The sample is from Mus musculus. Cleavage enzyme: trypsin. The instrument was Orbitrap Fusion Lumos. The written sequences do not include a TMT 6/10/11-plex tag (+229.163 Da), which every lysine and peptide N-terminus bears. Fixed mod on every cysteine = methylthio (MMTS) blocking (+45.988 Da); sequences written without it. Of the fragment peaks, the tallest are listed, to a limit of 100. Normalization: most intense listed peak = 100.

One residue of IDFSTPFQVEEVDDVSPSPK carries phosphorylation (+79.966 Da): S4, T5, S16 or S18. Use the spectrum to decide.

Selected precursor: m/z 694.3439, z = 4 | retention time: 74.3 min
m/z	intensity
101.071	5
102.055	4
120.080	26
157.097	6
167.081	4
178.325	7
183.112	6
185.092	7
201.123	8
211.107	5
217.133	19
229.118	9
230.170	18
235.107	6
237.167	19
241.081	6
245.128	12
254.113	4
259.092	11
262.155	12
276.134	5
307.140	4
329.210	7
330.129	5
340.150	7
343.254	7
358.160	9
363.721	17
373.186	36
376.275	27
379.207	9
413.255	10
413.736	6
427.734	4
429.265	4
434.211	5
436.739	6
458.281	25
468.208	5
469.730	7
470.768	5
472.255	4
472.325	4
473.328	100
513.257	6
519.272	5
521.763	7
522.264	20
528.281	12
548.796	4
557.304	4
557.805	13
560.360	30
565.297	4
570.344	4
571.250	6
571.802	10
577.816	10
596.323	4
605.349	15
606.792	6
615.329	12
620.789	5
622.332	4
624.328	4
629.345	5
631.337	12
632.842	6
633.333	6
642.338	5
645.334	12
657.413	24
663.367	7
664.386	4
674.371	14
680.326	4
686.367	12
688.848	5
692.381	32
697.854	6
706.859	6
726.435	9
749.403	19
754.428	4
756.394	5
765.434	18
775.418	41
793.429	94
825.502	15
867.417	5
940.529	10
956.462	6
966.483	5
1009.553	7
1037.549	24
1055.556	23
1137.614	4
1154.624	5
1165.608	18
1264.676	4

S16, not S18, is consistent with y4++ at 329.210, y3 at 560.360 and y4 at 657.413. Ion(s) b5 at 793.429, b7 at 1037.549 and b8 at 1165.608: match for S16, no match for T5. The fragment evidence, b4 at 692.381, b5 at 793.429 and b7 at 1037.549, agrees with S16 but not with S4. IDFSTPFQVEEVDDVS(ph)PSPK, modified at S16.

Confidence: near certain, 99%
Assignments:
y1: 376.28
y2: 473.33
y2++: 237.17
y3: 560.36
y4: 657.41
y4++: 329.21
b1: 343.25
b2: 458.28
b3: 605.35
b4: 692.38
b5: 793.43
b7: 1037.55
b8: 1165.61
b9: 1264.68
y5-H3PO4: 726.44
y5-H3PO4++: 363.72
y6-H3PO4: 825.50
y6-H3PO4++: 413.26
y7-H3PO4: 940.53
y7-H3PO4++: 470.77
y8-H3PO4: 1055.56
y8-H3PO4++: 528.28
y9-H3PO4: 1154.62
y9-H3PO4++: 577.82
y10-H3PO4++: 642.34
y11-H3PO4++: 706.86
y12-H3PO4++: 756.39
b4-H2O: 674.37
b5-H2O: 775.42
a4: 664.39
a5: 765.43
a7: 1009.55
a8: 1137.61
int(PS-CO): 157.10
int(PS-H2O): 167.08
int(PS): 185.09
int(VE-CO): 201.12
int(VE-H2O): 211.11
int(PF-CO): 217.13
int(VE): 229.12
int(FS): 235.11
int(EE-H2O): 241.08
int(PF): 245.13
int(EE): 259.09
int(FQ): 276.13
int(VDD): 330.13
int(VEE-H2O): 340.15
int(VEE): 358.16
int(PFQ): 373.19
int(PFQV): 472.26
immonium Q: 101.07
immonium E: 102.06
immonium F: 120.08
cleaved tag: 230.17